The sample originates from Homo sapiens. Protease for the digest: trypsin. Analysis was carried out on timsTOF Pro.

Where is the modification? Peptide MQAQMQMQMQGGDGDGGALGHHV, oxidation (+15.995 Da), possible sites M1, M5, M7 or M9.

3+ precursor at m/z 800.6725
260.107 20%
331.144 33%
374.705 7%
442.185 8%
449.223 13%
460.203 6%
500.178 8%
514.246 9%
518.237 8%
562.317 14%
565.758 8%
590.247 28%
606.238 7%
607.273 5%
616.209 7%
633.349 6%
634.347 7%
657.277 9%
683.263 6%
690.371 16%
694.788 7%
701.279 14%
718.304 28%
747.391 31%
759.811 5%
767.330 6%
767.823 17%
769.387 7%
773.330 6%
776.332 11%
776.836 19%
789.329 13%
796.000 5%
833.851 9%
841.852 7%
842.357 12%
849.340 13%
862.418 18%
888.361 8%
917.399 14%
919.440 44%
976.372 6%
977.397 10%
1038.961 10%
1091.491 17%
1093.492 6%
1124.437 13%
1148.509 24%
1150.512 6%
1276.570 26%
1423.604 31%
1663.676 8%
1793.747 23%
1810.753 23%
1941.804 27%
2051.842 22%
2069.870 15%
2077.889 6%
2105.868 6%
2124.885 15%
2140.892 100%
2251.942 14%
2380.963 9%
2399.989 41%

The modification lies on M9, hence MQAQMQMQM[Oxidation]QGGDGDGGALGHHV. Compatible with y16 2+ at 776.332, b7 at 849.340 and y15 at 1423.604: M9. Not compatible: M7. It is M9, and not M5, that fits b5 at 590.247, b6 at 718.304 and y15 at 1423.604. There is a fit between b3 at 331.144, y15 at 1423.604 and y21 at 2140.892 and M9, and none between b3 at 331.144, y15 at 1423.604 and y21 at 2140.892 and M1.

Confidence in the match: 99%
Annotated peaks: [(2140.892, "y21"), (919.440, "y10"), (2399.989, "parent"), (331.144, "b3"), (747.391, "y8"), (1423.604, "y15"), (718.304, "b6"), (590.247, "b5"), (1941.804, "y19"), (1276.570, "y14"), (1148.509, "y13"), (1810.753, "y18"), (1793.747, "y18-NH3"), (2051.842, "y20-H2O"), (260.107, "b2"), (776.836, "y16 2+ iso1"), (862.418, "y9"), (1091.491, "y12"), (767.823, "y16-NH3 2+"), (690.371, "y7"), (2069.870, "y20"), (562.317, "y5"), (2251.942, "y22-NH3"), (701.279, "b6-NH3"), (1124.437, "b9"), (449.223, "y4"), (849.340, "b7"), (842.357, "y17 2+ iso1"), (776.332, "y16 2+"), (977.397, "b8"), (565.758, "y13-H2O 2+"), (841.852, "y17 2+"), (767.330, "y16-H2O 2+"), (633.349, "y6")]